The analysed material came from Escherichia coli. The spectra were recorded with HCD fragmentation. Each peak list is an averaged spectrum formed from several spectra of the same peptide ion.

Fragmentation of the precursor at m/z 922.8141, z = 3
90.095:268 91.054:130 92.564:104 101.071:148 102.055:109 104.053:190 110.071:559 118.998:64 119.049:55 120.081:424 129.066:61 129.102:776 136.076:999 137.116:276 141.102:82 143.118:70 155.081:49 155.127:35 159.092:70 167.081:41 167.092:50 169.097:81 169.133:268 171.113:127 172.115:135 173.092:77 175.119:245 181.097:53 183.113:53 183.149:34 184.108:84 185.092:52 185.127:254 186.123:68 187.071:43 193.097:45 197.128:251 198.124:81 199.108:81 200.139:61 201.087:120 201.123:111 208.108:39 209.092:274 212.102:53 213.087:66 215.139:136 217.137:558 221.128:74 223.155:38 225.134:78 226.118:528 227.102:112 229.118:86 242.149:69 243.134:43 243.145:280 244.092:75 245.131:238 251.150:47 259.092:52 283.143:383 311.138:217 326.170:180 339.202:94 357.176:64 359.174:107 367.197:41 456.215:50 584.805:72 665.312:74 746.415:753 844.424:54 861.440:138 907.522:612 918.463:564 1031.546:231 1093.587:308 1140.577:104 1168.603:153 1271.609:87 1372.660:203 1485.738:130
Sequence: MLNKPVEELNIITCHLGN(deam)GGSVSAIR
Confidence: 90%
Cleavages seen: 12 of 25; Protein match: Acetate kinase (ackA, P0A6A3); Location: 196-221; Order taken from the database: M1-L2, P5-N10, C14-H15, G19-I25
What each peak is: y8 at 746.415; y10 at 918.463; imm. H at 110.071; a2 at 217.137; y1 at 175.119; b2 at 245.131; y11 at 1031.546; y14 at 1372.660; imm. M at 104.053; int PVE at 326.170; b10 at 1168.603; y9 at 861.440; y15 at 1485.738; imm. E at 102.055; b3 at 359.174; y22^2 at 1140.577; y13 at 1271.609; b10^2 at 584.805; int ELN at 357.176